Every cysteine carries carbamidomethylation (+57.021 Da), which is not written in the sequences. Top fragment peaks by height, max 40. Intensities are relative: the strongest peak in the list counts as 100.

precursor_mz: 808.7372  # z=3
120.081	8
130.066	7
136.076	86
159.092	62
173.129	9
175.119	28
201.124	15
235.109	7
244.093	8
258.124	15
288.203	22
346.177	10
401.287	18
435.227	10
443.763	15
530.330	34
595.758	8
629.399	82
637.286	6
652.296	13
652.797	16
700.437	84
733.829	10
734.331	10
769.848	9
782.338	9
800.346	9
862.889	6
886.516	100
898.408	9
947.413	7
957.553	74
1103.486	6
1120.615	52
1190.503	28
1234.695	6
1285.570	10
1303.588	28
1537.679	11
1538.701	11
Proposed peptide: VTYASDYFDQLYAWAVELIR with an M+1 precursor
Chance of being right: 90%
Next best: none
Calculated mass: 2422.1845 Da
Bonds covered: 15 of 19
From protein: Glutamine--tRNA ligase (QARS1, P47897)
Residues: 332-351
Protein's organism: Homo sapiens
Observed mass: 2423.190 Da (M+1 peak)
Order not shown by the fragments: V1-T2, Y3-A4, S5-D6, D9-Q10
Matched peaks:
120.081	8 (imm. F)
130.066	7 (unassigned)
136.076	86 (imm. Y)
159.092	62 (imm. W)
173.129	9 (a2)
175.119	28 (y1)
201.124	15 (b2)
235.109	7 (int. YA)
244.093	8 (int. DQ)
258.124	15 (int. AW)
288.203	22 (y2)
346.177	10 (b3-H2O)
401.287	18 (y3)
435.227	10 (b4)
443.763	15 (y7++)
530.330	34 (y4)
595.758	8 (unassigned)
629.399	82 (y5)
637.286	6 (b6)
652.296	13 (unassigned)
652.797	16 (unassigned)
700.437	84 (y6)
733.829	10 (unassigned)
734.331	10 (unassigned)
769.848	9 (unassigned)
782.338	9 (b7-H2O)
800.346	9 (b7)
862.889	6 (unassigned)
886.516	100 (y7)
898.408	9 (unassigned)
947.413	7 (b8)
957.553	74 (y8)
1103.486	6 (unassigned)
1120.615	52 (y9)
1190.503	28 (b10)
1234.695	6 (unassigned)
1285.570	10 (b11-H2O)
1303.588	28 (b11)
1537.679	11 (b13)
1538.701	11 (unassigned)

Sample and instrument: Sample from Homo sapiens. Protease for the digest: trypsin. Frag. method: HCD.